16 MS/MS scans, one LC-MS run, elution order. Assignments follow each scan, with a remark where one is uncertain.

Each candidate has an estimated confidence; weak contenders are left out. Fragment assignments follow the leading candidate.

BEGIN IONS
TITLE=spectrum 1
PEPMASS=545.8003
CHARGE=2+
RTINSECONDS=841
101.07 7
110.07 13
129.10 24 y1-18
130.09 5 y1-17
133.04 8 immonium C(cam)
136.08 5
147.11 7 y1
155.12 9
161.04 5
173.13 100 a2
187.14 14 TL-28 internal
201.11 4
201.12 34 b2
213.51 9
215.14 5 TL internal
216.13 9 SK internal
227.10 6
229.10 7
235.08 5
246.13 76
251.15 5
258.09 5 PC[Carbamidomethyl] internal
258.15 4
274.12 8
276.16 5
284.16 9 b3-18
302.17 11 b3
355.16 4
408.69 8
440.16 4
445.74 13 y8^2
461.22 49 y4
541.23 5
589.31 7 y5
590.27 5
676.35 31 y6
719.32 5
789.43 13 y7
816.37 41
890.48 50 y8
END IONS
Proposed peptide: TVTLSKPC[Carbamidomethyl]GK
Certainty: 99%
Other possibilities: -
PTMs: carbamidomethylation on C8
Chemical formula: C46H83N13O15S
Error: +0.7 ppm
Share of listed intensity explained: 62%
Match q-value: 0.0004

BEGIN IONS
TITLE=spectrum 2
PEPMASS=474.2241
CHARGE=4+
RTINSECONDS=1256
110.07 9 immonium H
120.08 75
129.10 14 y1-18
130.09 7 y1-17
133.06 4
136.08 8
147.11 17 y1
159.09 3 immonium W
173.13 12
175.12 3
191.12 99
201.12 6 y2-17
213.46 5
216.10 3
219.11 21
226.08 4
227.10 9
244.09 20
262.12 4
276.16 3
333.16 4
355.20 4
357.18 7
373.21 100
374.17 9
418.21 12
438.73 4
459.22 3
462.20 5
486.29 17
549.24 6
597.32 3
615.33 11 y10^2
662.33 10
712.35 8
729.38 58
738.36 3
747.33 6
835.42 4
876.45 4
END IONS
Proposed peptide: M[Oxidation]DIC[Carbamidomethyl]ETHLHWHTVAK
Certainty: 60%
Other possibilities: -
Likely interfering peptide: AFNEIPEK, charge 2, m/z 474.25; its peaks: 219.11 b2, 276.16 y2, 333.16 b3, 373.21 y3, 462.20 b4, 486.29 y4, 729.38 y6, 876.45 y7

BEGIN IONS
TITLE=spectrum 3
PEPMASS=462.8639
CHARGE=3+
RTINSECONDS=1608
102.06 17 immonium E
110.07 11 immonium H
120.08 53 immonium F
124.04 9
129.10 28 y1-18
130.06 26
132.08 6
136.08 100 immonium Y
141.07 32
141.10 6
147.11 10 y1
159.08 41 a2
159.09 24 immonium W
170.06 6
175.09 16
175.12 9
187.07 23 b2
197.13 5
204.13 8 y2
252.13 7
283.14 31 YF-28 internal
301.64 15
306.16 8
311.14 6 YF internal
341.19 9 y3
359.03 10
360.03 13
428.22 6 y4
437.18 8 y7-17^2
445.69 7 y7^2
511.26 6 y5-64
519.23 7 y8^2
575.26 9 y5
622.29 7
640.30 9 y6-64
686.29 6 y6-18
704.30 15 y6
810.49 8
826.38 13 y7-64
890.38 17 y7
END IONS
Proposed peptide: GEYFWEM[Oxidation]SHGK
Certainty: 99%
Other possibilities: -
PTMs: oxidation on M7
Chemical formula: C63H83N15O19S
Error: -0.8 ppm
Share of listed intensity explained: 72%
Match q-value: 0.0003
Protein match: Matrix metalloproteinase-18-like (LOC108699276, A0A1L8FB35)
Position in protein: 382-392

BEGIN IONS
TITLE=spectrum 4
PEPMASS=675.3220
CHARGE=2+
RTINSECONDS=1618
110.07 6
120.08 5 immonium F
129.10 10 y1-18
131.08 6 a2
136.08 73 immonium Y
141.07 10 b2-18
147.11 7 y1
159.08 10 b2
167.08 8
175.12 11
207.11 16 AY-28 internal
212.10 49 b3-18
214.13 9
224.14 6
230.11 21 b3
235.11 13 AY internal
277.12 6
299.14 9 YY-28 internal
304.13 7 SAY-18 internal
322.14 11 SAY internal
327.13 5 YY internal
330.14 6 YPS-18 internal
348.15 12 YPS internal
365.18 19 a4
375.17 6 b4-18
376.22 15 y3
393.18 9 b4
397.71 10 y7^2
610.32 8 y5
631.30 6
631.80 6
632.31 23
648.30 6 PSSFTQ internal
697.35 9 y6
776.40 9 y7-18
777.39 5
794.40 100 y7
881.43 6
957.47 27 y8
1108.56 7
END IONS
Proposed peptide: ASAYYPSSFTQK
Certainty: 99%
Other possibilities: -
PTMs: none
Chemical formula: C62H88N14O20
Error: -0.4 ppm
Share of listed intensity explained: 83%
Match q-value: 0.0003

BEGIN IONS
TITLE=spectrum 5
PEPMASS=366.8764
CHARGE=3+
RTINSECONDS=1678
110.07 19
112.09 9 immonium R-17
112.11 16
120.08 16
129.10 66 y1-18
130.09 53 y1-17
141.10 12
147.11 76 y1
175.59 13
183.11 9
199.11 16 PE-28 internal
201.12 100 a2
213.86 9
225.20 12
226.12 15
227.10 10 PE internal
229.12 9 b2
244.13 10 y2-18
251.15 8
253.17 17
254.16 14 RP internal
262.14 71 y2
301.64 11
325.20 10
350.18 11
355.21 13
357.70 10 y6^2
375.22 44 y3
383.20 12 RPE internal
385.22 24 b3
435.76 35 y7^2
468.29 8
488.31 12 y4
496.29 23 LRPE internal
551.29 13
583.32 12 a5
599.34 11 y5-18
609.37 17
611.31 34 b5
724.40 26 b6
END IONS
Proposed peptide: DLRPELLDK
Certainty: 99%
Other possibilities: -
PTMs: none
Chemical formula: C48H83N13O16
Error: -0.6 ppm
Share of listed intensity explained: 75%
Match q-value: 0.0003

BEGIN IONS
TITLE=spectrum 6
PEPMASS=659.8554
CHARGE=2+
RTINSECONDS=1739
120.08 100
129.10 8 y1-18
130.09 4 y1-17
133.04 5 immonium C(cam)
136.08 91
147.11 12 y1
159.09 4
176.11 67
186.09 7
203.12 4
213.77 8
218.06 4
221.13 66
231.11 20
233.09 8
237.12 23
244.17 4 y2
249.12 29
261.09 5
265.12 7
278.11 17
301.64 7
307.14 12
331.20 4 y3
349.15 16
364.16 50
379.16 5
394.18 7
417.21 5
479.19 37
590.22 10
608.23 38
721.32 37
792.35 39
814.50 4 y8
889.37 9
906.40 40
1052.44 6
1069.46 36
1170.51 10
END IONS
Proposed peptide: LSSGC[Carbamidomethyl]SGILISPK
Certainty: 90%
Other possibilities: -
PTMs: carbamidomethylation on C5
Chemical formula: C56H99N15O19S
Error: +0.0 ppm
Share of listed intensity explained: 5%
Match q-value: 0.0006
Likely interfering peptide: FTYNALEDGC[Carbamidomethyl]K, charge 2, m/z 659.29; its peaks: 249.12 b2, 307.14 y2, 364.16 y3, 479.19 y4, 608.23 y5, 721.32 y6, 792.35 y7, 906.40 y8, 1069.46 y9, 1170.51 y10

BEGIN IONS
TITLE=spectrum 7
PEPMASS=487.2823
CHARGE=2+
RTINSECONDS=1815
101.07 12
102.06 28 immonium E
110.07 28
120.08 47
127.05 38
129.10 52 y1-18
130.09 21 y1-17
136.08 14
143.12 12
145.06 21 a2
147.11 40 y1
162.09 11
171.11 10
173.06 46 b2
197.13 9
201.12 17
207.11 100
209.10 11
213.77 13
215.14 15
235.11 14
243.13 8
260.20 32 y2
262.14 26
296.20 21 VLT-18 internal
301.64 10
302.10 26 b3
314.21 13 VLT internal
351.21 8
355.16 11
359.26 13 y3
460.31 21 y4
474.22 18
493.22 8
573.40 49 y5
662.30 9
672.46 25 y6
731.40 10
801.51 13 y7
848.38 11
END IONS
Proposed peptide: GDEVLTVIK
Certainty: 99%
Other possibilities: -
PTMs: none
Chemical formula: C43H76N10O15
Error: +0.9 ppm
Share of listed intensity explained: 47%
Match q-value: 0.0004

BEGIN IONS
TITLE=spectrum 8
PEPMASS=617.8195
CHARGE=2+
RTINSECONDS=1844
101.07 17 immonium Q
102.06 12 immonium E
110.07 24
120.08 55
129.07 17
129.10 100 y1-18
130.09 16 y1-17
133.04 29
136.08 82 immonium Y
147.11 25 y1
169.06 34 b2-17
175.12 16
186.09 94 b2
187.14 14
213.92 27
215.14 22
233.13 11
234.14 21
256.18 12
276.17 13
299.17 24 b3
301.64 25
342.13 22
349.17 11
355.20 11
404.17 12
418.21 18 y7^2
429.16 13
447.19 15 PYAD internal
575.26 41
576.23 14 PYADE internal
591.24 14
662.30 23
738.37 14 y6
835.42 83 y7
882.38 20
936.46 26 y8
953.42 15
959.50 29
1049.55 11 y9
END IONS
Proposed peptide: GQLTPYADELK
Certainty: 99%
Other possibilities: -
PTMs: none
Chemical formula: C55H87N13O19
Error: +0.3 ppm
Share of listed intensity explained: 54%
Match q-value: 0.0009
Protein match: Apolipoprotein A-IV (XELAEV_18035466mg, A0A974CGV2)
Position in protein: 265-275

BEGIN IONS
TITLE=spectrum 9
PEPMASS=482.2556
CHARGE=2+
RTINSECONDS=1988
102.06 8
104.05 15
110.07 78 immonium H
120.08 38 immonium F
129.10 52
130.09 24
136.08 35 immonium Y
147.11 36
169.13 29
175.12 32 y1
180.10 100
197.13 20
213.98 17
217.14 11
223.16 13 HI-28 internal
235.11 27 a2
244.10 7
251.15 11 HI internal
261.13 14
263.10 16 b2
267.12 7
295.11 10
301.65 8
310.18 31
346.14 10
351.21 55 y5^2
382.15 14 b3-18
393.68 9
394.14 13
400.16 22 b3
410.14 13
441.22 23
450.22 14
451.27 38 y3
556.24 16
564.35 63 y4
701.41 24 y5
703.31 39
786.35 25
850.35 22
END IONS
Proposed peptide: DFHIYLR
Certainty: 95%
Other possibilities: -
PTMs: none
Chemical formula: C46H66N12O11
Error: -0.8 ppm
Share of listed intensity explained: 45%
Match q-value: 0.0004

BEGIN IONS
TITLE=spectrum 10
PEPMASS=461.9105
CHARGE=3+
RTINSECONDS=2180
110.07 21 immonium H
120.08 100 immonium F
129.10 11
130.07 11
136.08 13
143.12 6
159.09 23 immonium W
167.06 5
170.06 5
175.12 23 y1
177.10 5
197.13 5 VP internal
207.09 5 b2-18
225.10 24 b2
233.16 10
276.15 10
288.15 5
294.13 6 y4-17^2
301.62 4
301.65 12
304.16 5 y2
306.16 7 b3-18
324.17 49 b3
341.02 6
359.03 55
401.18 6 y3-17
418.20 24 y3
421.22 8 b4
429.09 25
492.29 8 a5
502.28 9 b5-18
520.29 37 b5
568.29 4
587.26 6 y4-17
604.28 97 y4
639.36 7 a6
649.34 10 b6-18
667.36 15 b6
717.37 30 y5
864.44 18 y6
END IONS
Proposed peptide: HSVPVFIWNER
Certainty: 99%
Other possibilities: -
PTMs: none
Chemical formula: C65H94N18O16
Error: +0.1 ppm
Share of listed intensity explained: 74%
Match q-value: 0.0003

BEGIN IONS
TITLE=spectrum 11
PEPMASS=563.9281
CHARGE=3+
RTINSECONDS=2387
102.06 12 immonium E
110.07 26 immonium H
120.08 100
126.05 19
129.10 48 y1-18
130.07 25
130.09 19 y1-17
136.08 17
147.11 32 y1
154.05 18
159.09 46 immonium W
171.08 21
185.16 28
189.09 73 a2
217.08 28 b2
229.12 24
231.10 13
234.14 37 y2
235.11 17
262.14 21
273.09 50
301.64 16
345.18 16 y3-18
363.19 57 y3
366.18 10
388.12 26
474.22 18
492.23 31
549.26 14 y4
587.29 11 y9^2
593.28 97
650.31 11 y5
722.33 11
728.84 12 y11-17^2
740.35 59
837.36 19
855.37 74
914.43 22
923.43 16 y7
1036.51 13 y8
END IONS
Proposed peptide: SEWNHLC[Carbamidomethyl]LTWESK
Certainty: 99%
Other possibilities: -
PTMs: carbamidomethylation on C7
Chemical formula: C75H108N20O23S
Error: +0.5 ppm
Share of listed intensity explained: 39%
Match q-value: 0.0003
Likely interfering peptide: C[Carbamidomethyl]LDFTETDK, charge 2, m/z 564.75; its peaks: 262.14 y2, 492.23 y4, 593.28 y5, 740.35 y6, 855.37 y7

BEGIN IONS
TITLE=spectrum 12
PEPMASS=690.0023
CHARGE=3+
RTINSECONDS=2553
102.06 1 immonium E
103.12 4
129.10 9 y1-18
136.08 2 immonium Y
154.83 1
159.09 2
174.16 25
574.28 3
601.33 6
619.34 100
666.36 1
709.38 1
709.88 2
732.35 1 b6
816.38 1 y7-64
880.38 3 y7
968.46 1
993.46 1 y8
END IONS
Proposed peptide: QTLEPYLTEISQQM[Oxidation]DQK
Certainty: 60%
Other possibilities: -

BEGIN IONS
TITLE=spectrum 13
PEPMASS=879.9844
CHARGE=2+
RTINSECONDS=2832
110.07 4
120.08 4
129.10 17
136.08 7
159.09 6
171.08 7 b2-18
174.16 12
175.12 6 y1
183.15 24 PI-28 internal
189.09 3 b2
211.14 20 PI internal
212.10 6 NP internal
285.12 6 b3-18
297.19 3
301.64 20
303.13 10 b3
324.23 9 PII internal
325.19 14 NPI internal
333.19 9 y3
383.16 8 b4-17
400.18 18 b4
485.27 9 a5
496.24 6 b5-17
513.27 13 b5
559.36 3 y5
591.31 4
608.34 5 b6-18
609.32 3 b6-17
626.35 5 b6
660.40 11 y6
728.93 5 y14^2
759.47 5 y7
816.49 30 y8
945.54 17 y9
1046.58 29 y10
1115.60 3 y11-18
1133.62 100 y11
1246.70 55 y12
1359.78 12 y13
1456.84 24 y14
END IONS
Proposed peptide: STNPIISTEGVTLLGTR
Certainty: 99%
Other possibilities: -
PTMs: none
Chemical formula: C75H131N21O27
Error: +1.1 ppm
Share of listed intensity explained: 86%
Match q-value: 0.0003

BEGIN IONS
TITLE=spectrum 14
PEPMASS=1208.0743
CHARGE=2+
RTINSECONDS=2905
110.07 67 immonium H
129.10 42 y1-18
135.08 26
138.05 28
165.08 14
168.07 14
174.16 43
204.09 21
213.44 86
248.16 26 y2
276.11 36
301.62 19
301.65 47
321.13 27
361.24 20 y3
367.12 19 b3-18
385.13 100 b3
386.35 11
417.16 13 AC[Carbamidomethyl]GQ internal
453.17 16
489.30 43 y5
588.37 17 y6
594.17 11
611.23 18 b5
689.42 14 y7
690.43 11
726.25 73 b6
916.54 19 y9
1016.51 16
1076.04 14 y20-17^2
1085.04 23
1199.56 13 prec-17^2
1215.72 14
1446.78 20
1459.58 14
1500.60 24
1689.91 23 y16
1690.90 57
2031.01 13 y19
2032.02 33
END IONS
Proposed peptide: SC[Carbamidomethyl]HPEDPFAC[Carbamidomethyl]GQILNTVGAITK
Certainty: 90%
Other possibilities: -
PTMs: carbamidomethylation on C2 and carbamidomethylation on C10
Chemical formula: C103H163N29O34S2
Error: -0.8 ppm
Share of listed intensity explained: 47%
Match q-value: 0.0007
Protein match: Vitamin K-dependent protein Z (proz.L, A0A1L8HH14)
Position in protein: 166-187

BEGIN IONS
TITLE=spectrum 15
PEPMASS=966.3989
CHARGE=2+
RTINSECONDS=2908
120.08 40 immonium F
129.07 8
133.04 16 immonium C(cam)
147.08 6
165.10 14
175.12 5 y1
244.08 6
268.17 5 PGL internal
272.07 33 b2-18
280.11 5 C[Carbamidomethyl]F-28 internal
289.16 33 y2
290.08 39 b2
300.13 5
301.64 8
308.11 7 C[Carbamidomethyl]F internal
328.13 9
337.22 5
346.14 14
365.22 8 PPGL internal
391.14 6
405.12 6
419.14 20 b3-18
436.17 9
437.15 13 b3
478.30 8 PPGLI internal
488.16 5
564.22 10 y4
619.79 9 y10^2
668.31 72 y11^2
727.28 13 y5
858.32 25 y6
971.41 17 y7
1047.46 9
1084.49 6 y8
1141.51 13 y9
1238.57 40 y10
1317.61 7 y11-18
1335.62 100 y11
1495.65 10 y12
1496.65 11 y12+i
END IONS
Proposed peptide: EC[Carbamidomethyl]FC[Carbamidomethyl]PPGLIMYC[Carbamidomethyl]DNR
Certainty: 99%
Other possibilities: -
PTMs: carbamidomethylation on C2, carbamidomethylation on C4 and carbamidomethylation on C12
Chemical formula: C81H122N22O25S4
Error: -0.1 ppm
Share of listed intensity explained: 84%
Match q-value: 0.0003

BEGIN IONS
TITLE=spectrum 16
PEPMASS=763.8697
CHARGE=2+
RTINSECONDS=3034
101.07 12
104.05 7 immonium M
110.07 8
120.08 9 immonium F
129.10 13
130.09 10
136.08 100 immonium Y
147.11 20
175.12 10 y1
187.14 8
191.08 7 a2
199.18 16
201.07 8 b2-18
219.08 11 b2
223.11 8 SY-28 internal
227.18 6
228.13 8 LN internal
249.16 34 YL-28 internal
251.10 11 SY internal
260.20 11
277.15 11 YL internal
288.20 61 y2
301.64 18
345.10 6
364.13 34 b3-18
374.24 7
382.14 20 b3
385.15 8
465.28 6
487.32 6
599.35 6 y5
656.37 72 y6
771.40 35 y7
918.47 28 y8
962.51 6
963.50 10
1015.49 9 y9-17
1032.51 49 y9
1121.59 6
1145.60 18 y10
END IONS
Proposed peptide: MSYLNFDGPVDLR
Certainty: 99%
Other possibilities: -
PTMs: none
Chemical formula: C68H103N17O21S
Error: +0.9 ppm
Share of listed intensity explained: 76%
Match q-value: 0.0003
Protein match: Vitamin K-dependent protein S (pros1.L, A0A8J0UCB6)
Position in protein: 145-157

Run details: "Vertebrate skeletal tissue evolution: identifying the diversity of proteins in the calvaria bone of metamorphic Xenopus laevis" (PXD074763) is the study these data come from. The biological source of the sample is Xenopus laevis. The study characterises the protein composition of calvaria (frontoparietal) bone from metamorphic Xenopus laevis tadpoles, to compare variation between sister proteins produced by gene duplication. Bone matrix proteins were extracted sequentially with guanidine (E1) and then EDTA (E2) and analysed by shotgun proteomics. Experimental condition: material: calvaria bone (frontoparietal); time: stage NF60 (metamorphic tadpole). Protease for the digest: trypsin. The instrument in this experiment was Q Exactive HF-X; ions were fragmented by HCD.